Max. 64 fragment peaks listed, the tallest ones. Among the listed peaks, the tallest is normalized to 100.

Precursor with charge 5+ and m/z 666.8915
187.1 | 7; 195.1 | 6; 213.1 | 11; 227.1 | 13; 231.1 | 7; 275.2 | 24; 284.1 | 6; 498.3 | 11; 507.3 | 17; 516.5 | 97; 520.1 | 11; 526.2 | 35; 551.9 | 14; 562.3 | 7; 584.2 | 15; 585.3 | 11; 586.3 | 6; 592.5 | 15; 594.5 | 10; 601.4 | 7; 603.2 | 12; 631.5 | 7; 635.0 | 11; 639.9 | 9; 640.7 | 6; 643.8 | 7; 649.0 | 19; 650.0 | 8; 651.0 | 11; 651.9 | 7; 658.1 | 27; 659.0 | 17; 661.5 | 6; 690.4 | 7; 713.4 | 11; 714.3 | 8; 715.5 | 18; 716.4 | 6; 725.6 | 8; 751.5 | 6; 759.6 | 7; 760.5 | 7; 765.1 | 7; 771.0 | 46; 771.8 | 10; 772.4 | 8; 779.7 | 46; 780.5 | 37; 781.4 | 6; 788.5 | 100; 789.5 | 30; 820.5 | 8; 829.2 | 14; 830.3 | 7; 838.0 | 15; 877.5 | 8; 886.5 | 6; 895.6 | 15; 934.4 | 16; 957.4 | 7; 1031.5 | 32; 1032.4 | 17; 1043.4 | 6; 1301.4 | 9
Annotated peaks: none
Likeliest peptide: unknown
Neutral mass: 3329.421 Da

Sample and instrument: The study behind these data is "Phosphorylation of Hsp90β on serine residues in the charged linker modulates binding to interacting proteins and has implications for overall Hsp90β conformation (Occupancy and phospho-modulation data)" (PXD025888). Organism(s): Homo sapiens. Spectrometer: Orbitrap Fusion. Fragment m/z values are accurate only to about 0.5.